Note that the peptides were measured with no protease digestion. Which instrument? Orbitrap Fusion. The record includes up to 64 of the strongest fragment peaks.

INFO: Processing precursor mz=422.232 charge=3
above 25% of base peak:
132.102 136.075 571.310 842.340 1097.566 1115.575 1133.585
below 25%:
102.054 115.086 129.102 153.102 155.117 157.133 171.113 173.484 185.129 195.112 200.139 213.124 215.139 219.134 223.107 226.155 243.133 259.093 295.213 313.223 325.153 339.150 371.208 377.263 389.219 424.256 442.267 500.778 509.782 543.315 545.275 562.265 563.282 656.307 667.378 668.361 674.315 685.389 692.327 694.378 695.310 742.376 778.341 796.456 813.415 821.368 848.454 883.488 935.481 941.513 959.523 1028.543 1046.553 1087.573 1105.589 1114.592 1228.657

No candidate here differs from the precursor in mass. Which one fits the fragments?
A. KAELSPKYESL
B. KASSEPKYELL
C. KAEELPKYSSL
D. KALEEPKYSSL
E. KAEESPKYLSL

The peptide is KALEEPKYSSL (D).

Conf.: almost certain, 99%
Peaks accounted for:
132.102: y1
219.134: y2
694.378: y6
200.139: b2
313.223: b3
442.267: b4
571.310: b5
668.361: b6
796.456: b7
959.523: b8
1046.553: b9
1133.585: b10
295.213: b3-H2O
424.256: b4-H2O
213.124: b4-NH3(2+)
941.513: b8-H2O
1028.543: b9-H2O
1115.575: b10-H2O
543.315: a5
1105.589: a10
157.133: int. AL-CO
185.129: int. AL
215.139: int. LE-CO
226.155: int. PK
243.133: int. LE
259.093: int. EE
389.219: int. PKY
563.282: int. PKYSS
102.054: Imm-E
136.075: Imm-Y